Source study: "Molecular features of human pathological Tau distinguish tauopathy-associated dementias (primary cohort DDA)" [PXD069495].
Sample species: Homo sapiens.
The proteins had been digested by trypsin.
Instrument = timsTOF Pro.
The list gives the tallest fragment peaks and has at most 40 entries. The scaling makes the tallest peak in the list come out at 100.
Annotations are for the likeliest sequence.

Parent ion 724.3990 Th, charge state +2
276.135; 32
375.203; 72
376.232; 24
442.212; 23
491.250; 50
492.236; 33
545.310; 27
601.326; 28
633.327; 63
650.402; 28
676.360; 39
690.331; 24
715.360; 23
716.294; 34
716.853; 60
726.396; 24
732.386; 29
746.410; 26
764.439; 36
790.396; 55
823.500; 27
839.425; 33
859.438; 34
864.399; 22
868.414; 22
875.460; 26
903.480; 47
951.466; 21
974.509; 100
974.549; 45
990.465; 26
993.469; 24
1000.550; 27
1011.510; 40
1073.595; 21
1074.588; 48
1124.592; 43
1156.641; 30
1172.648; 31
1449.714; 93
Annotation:
491.250	y5
790.396	y8
903.480	y9
974.509	y10
1073.595	y11
1172.648	y12
276.135	b2
375.203	b3
545.310	b5
Interpretation: FQVVAIEGLDATGK
Est. probability: 0.90
Error: +8.0 ppm | Bonds covered: 6 of 13 | Precursor neutral mass: 1446.783 Da